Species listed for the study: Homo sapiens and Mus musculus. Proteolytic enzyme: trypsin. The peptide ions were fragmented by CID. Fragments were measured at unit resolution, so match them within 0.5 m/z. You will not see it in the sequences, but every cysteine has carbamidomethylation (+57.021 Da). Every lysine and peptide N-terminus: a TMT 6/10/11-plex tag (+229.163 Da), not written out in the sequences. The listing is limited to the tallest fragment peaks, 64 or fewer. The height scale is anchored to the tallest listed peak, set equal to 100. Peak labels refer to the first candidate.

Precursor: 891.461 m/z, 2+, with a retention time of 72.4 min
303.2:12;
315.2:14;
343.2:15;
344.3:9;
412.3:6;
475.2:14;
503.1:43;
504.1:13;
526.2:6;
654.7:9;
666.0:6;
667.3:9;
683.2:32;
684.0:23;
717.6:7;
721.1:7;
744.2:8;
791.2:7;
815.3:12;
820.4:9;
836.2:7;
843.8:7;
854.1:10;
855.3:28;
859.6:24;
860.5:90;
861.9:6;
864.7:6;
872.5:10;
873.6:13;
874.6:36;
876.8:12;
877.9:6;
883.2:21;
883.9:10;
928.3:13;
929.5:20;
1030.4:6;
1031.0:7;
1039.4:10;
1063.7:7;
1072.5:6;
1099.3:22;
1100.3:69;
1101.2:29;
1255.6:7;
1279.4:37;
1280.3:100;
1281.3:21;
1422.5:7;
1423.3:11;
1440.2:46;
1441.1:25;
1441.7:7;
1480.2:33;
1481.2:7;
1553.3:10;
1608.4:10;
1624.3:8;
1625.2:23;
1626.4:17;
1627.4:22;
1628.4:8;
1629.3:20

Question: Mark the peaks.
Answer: 303.2 y(2); 683.2 y(6); 854.1 y(8); 1279.4 y(13); 343.2 b(1); 503.1 b(2); 744.2 b(5); 815.3 b(6); 928.3 b(7); 1099.3 b(9); 666.0 y(6)-NH3; 836.2 y(8)-H2O; 1422.5 y(14)-NH3; 315.2 a(1); 475.2 a(2); 883.2 p-NH3 2+; 504.1 b(2) isotope

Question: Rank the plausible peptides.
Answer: LCPGSALGNPGPEQR
Estimated confidence: 0.98
Competing matches: nothing close

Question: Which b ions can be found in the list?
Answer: b1, b2, b5, b6, b7 and b9.

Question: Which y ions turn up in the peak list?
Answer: y2, y6, y8 and y13.

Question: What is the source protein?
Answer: Anion exchange protein 3 (Slc4a3, P16283, Mus musculus), residues 235 to 249.

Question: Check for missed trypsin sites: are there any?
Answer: Missed sites: 0.